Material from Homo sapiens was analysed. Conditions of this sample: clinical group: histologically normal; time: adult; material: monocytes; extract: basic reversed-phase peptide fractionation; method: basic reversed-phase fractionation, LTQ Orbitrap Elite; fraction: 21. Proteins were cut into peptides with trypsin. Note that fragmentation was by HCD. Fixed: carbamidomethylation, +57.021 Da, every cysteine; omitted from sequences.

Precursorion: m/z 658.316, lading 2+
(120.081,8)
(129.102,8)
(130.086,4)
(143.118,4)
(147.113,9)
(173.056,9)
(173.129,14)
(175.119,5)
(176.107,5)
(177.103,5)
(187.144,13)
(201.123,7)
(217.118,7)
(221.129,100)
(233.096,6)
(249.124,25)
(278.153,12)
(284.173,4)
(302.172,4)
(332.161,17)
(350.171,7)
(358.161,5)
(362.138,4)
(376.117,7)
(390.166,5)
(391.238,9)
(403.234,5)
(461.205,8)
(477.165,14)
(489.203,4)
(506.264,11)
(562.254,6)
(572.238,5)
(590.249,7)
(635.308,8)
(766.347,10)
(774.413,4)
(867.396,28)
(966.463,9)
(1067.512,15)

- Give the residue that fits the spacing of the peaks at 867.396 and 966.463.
  For a gap of 99.067, the match is valine (V), with residue mass 99.068.

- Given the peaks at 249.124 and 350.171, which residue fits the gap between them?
  The match is threonine (T): gap 101.047, residue mass 101.048.

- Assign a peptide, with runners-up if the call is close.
  TFTVTMEDLMK, confident, 99%

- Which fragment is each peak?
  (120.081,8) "F immonium"
(129.102,8) "y1-H2O"
(130.086,4) "y1-NH3"
(143.118,4) "n/a"
(147.113,9) "y1"
(173.056,9) "n/a"
(173.129,14) "int. TV-CO"
(175.119,5) "n/a"
(176.107,5) "n/a"
(177.103,5) "n/a"
(187.144,13) "n/a"
(201.123,7) "int. TV"
(217.118,7) "n/a"
(221.129,100) "a2"
(233.096,6) "int. TM"
(249.124,25) "b2"
(278.153,12) "y2"
(284.173,4) "n/a"
(302.172,4) "int. TVT"
(332.161,17) "b3-H2O"
(350.171,7) "b3"
(358.161,5) "int. EDL"
(362.138,4) "int. TME"
(376.117,7) "int. MED"
(390.166,5) "n/a"
(391.238,9) "y3"
(403.234,5) "n/a"
(461.205,8) "int. VTME"
(477.165,14) "int. TMED"
(489.203,4) "int. MEDL"
(506.264,11) "y4"
(562.254,6) "n/a"
(572.238,5) "n/a"
(590.249,7) "n/a"
(635.308,8) "y5"
(766.347,10) "y6"
(774.413,4) "n/a"
(867.396,28) "y7"
(966.463,9) "y8"
(1067.512,15) "y9"

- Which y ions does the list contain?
  y1, y2, y3, y4, y5, y6, y7, y8 and y9.

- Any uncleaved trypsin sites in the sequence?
  There are none.

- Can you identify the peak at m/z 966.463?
  m/z 966.463 corresponds to y8, i.e. the last 8 residues (VTMEDLMK), charge 1+.